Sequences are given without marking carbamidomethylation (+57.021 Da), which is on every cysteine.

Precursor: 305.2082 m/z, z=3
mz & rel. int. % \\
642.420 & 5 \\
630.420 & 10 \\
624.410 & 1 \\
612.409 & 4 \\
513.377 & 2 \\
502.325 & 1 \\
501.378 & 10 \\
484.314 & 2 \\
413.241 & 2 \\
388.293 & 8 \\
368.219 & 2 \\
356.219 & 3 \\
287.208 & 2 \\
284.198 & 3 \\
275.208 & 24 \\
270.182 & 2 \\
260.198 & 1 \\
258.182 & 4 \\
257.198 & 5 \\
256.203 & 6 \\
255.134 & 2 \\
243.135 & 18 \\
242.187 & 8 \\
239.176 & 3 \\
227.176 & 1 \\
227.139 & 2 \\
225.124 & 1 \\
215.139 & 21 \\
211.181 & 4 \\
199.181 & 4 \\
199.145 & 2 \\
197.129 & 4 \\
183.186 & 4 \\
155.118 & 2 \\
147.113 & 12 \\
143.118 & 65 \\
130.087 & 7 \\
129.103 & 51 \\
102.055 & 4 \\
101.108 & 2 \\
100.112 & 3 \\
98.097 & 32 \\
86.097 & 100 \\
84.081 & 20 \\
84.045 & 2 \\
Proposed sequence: [Acetyl]-KLELLKK 99%
Mods: acetylation on the N-terminus
Elemental formula: C43H80N10O11
Precursor mass error: +2.1 ppm
Bonds covered: 5 of 6
Fragment matches: y1 at 147.113 | y2 at 275.208 | y3 at 388.293 | y4 at 501.378 | y5 at 630.420 | b2 at 284.198 | b3 at 413.241 | y1-H2O at 129.103 | y1-NH3 at 130.087 | y2-H2O at 257.198 | y2-NH3 at 258.182 | y5-H2O at 612.409 | a1 at 143.118 | a2 at 256.203 | int(LL-CO) at 199.181 | int(LE-CO) at 215.139 | int(LE-H2O) at 225.124 | int(LL) at 227.176 | int(LK) at 242.187 | int(LE) at 243.135 | int(LEL) at 356.219 | int(ELLK) at 484.314 | imm E-H2O at 84.045 | imm K-NH3 at 84.081 | imm L/I at 86.097 | imm K at 101.108 | imm E at 102.055

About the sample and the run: Species of origin: Borreliella burgdorferi. The sample: run type: fraction series; strain: B31-5A4; extract: total proteome, high pH reversed-phase fractionation; fraction: fraction 12.